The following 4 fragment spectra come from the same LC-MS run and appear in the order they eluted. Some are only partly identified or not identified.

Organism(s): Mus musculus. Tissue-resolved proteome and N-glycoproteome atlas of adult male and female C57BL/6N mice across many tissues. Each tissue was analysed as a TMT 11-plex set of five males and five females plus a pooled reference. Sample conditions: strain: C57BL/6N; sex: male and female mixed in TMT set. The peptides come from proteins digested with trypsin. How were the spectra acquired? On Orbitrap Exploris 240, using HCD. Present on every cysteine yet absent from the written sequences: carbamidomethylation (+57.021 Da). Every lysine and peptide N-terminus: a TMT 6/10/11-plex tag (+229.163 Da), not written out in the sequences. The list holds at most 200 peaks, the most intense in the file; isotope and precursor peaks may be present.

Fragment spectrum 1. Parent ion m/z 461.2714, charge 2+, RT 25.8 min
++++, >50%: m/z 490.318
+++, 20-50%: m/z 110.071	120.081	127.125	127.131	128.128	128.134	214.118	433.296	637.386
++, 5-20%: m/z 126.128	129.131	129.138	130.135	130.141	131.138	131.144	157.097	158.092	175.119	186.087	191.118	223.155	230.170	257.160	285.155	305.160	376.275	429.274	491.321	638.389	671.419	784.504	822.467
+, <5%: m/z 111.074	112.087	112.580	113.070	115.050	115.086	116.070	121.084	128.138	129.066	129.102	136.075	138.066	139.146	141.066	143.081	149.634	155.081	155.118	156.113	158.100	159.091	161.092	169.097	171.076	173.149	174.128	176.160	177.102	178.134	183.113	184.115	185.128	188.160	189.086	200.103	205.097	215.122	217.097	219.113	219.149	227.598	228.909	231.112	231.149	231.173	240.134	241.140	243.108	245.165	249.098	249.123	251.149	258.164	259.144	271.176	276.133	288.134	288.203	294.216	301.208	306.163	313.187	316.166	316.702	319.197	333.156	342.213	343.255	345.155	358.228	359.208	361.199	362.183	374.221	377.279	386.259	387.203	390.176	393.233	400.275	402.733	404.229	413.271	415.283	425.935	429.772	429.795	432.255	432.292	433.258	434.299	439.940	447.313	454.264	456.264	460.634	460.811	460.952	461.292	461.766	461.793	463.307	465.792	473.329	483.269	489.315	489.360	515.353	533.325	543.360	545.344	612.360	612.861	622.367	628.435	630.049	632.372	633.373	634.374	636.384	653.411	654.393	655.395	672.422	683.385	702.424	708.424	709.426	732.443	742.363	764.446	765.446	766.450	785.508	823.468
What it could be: unassigned

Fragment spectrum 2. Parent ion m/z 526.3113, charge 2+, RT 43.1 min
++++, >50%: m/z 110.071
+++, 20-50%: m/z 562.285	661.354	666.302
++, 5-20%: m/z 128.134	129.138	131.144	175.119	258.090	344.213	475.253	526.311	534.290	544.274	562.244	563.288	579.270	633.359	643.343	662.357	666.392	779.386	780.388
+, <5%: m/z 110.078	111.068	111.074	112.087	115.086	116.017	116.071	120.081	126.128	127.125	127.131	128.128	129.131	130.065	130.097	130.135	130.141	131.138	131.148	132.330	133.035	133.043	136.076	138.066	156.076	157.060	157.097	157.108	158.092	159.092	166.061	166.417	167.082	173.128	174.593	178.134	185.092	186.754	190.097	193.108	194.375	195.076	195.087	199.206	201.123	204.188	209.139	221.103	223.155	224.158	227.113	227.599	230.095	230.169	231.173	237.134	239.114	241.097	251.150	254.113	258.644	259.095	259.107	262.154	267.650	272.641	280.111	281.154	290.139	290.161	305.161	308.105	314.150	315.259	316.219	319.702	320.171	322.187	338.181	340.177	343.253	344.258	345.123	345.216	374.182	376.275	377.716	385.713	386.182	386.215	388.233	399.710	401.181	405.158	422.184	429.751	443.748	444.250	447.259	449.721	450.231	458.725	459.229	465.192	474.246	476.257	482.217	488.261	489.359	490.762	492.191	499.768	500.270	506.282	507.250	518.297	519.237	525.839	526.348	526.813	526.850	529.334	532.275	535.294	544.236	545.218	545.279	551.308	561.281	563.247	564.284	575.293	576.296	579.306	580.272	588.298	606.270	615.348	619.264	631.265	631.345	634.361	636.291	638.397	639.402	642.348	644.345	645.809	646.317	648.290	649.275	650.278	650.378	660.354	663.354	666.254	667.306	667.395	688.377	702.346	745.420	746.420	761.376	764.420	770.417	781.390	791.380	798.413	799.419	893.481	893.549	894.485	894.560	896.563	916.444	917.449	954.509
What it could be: unassigned
Several fragments fit a peptide of similar m/z: NMSVHLSPCFR [z=3] - y1 at 175.12; y2 at 322.19; b2 at 475.25; y3 at 482.22; b3 at 562.29; y4 at 579.27; b4 at 661.35; y5 at 666.30; y6 at 779.39; b5 at 798.41; y7 at 916.44

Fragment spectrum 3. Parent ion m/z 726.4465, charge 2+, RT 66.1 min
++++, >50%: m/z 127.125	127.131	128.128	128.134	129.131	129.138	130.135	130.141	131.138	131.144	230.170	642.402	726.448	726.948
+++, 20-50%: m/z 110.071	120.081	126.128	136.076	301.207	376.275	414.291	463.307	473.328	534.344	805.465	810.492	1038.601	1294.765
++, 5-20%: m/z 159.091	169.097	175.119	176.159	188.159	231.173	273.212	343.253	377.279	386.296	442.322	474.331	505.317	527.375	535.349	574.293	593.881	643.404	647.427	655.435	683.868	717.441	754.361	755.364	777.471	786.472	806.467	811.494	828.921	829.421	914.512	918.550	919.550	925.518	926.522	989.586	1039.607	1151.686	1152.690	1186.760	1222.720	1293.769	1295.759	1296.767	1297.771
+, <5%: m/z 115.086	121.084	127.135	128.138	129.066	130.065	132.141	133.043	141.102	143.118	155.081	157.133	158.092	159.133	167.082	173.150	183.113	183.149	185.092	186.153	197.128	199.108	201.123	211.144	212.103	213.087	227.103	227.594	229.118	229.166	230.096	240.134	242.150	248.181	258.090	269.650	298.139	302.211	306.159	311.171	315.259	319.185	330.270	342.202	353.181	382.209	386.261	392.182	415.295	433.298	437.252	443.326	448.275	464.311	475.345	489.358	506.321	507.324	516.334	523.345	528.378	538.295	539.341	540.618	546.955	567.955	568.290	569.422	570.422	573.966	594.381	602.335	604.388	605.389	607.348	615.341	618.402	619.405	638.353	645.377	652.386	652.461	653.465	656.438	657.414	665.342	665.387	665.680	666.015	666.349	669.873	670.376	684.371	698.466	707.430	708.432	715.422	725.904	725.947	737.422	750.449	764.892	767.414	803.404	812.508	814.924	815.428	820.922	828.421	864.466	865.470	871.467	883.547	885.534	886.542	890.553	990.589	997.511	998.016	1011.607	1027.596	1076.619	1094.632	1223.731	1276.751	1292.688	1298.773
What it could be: no peptide assigned

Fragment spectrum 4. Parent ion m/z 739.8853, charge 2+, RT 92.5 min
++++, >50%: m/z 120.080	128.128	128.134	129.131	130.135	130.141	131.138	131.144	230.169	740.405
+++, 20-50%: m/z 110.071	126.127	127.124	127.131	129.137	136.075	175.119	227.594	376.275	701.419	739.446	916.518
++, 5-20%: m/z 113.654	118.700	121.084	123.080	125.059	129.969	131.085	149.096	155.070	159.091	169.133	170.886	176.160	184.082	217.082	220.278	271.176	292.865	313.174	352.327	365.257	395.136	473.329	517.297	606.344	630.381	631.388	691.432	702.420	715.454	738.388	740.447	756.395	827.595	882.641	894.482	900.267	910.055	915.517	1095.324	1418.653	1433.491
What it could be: no confident match